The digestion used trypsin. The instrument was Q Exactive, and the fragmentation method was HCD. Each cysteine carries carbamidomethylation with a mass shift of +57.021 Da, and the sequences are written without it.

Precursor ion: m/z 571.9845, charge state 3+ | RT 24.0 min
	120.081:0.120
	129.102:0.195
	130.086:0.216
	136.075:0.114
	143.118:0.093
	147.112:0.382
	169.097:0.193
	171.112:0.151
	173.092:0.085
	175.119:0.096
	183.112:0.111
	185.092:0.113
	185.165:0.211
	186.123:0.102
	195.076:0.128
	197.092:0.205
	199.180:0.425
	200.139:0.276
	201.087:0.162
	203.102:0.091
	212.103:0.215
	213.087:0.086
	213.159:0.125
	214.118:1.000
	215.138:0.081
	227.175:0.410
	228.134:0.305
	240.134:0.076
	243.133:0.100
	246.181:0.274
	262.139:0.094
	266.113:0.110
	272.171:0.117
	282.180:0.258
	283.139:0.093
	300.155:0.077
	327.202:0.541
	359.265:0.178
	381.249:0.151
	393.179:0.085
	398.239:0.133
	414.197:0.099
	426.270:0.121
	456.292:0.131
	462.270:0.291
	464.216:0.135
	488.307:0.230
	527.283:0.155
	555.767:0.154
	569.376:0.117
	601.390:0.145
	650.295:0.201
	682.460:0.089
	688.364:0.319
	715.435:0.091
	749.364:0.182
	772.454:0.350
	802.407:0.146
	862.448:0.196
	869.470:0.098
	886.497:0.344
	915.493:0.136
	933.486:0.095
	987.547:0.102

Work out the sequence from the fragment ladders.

In neutral form, the 3+ precursor at m/z 571.9845 has a mass of 1712.932 Da.

The y ions, taken from the C-terminus, build up from water plus a proton (19.018):
y1 147.112: +128.094 = K
y2 246.181: +99.069 = V
y3 359.265: +113.084 = L/I
y4 488.307: +129.042 = E
y5 601.390: +113.083 = L/I
y6 715.435: +114.045 = N
y7 772.454: +57.019 = G
y8 886.497: +114.043 = N
y9 987.547: +101.050 = T
Subtract the last y ion from the whole peptide (MH+): 726.39 = a stretch of undetermined residues

b-ion series, N-terminus onward, starting at 1.007 (a proton):
b2 214.118: +213.111 = a gap that fits G + R, or N + V (order open)
b3 327.202: +113.084 = L/I
b4 426.270: +99.068 = V

Joining the ladders at b 426.270 and y 987.547: 301.13 = a stretch of undetermined residues

That gives <213.111>LV<301.13>TNGNLELVK; these steps do not settle the rest. Any L could be I.

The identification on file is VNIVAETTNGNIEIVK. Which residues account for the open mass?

213.111 = VN (calculated 213.111)
301.13 = AET (calculated 301.127)
Its calculated mass is 1712.931 Da, and the precursor gives 1712.932.

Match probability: 0.99
Fragment ions:
y1 147.112
y2 246.181
y3 359.265
y4 488.307
y5 601.390
y6 715.435
y7 772.454
y8 886.497
y9 987.547
b2 214.118
b3 327.202
b4 426.270
y1-H2O 129.102
y1-NH3 130.086
y8-NH3 869.470
b2-NH3 197.092
a2 186.123
int VAE 300.155
int NIVA 398.239
int GNIE 414.197